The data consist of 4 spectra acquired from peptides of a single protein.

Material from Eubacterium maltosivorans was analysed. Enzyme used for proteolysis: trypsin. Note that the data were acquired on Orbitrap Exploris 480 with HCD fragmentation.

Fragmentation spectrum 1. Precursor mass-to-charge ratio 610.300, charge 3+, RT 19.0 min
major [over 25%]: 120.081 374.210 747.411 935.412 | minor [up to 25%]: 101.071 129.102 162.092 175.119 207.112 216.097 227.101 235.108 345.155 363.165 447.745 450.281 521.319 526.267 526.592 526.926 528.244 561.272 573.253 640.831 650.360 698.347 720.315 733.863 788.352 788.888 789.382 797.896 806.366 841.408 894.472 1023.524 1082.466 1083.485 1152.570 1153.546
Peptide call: FSQADKEEFPEAFKR
How sure: 0.99
Fragment annotation: {"101.071": "imm Q", "120.081": "imm F", "175.119": "y1+", "207.112": "a2+", "216.097": "int(SQ)", "227.101": "int(PE)", "235.108": "b2+", "345.155": "b3-H2O+", "363.165": "b3+", "374.210": "y6++", "447.745": "y7++", "450.281": "y3+", "521.319": "y4+", "561.272": "y14+++", "640.831": "y10++", "650.360": "y5+", "698.347": "y11++", "733.863": "y12++", "747.411": "y6+", "788.352": "b7-H2O+", "788.888": "y13-H2O++", "789.382": "y13-NH3++", "797.896": "y13++", "806.366": "b7+", "841.408": "y14++", "894.472": "y7+", "935.412": "b8+", "1023.524": "y8+", "1082.466": "b9+", "1152.570": "y9+"}

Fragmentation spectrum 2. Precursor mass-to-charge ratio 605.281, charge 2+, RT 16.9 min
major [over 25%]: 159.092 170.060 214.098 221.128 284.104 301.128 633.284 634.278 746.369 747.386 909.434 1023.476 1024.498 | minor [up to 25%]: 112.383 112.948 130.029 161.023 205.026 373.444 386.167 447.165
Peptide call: WNYIEDNQK
How sure: 0.99
Fragment annotation: {"159.092": "imm W", "284.104": "b2-NH3+", "301.128": "b2+", "447.165": "b3-NH3+", "633.284": "y5+", "746.369": "y6+", "909.434": "y7+", "1023.476": "y8+"}

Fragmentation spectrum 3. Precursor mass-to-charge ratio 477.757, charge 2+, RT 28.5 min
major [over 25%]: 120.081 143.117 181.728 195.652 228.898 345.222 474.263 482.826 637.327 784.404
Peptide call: GIFYELGR
How sure: 0.99
Fragment annotation: {"120.081": "imm F", "143.117": "a2+", "345.222": "y3+", "474.263": "y4+", "637.327": "y5+", "784.404": "y6+"}

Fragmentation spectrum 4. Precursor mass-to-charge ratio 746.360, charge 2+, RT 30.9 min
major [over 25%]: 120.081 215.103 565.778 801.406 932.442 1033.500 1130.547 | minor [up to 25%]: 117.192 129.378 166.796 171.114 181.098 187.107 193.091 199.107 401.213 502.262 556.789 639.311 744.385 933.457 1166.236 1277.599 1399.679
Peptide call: DVFPTMGELTPER
How sure: 0.99
Fragment annotation: {"120.081": "imm F", "171.114": "int(PT-CO)", "181.098": "int(PT-H2O)", "187.107": "a2+", "199.107": "int(PT)", "215.103": "b2+", "401.213": "y3+", "502.262": "y4+", "565.778": "y10++", "639.311": "y11++", "744.385": "y6+", "801.406": "y7+", "932.442": "y8+", "1033.500": "y9+", "1130.547": "y10+"}

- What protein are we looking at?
  Indolepyruvate oxidoreductase subunit IorA (iorA, A0A4P9C6R8).

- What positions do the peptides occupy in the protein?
  WNYIEDNQK (219-227), DVFPTMGELTPER (300-312), GIFYELGR (347-354), FSQADKEEFPEAFKR (519-533).

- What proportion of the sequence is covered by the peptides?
  The sequence coverage is 45 of 594 residues, equal to 8%.